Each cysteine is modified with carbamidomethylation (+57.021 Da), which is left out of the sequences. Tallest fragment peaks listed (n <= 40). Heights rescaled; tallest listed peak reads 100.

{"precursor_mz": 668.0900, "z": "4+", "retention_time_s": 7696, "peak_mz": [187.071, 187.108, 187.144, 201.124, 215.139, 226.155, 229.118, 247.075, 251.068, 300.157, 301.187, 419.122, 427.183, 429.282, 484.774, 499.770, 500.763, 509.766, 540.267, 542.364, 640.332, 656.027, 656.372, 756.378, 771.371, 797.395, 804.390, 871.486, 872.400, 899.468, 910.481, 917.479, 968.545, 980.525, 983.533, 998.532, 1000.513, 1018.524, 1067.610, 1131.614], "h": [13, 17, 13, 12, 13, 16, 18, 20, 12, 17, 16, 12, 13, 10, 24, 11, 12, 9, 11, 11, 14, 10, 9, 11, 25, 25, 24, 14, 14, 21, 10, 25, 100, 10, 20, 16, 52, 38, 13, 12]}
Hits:
- GDMDVSVPKVEGEMKVPDVDIKGPK (strong, 90%)
Chemical formula: C115H193N29O39S2 | Calculated monoisotopic mass: 2668.3452 Da | Error: -5.3 ppm | Source protein: Neuroblast differentiation-associated protein AHNAK (AHNAK, Q09666) | Taxon: Homo sapiens | Measured neutral mass: 2668.331 Da | Order taken from the database: G1-D4, V5-V7, P8-K15, D18-D20, G23-K25
Peak annotations:
- 968.545: y9
- 484.774: y9²⁺
- 983.533: y18²⁺
- 301.187: y3
- 226.155: y2-H2O
- 871.486: y8
- 640.332: internal PKVEGE
- 427.183: internal PDVD
- 1067.610: y10
- 419.122: b4
- 540.267: internal PDVDI
- 542.364: y5
- 656.027: y18³⁺
- 429.282: y4

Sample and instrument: This one is from Homo sapiens. Recorded for this sample: material: colon mucosa biopsy (sigmoid); clinical group: ulcerative colitis (non-inflamed tissue); method: nanoLC C18, Q Exactive Plus, positive DDA, label-free. Protease: trypsin. Spectra were acquired by HCD fragmentation.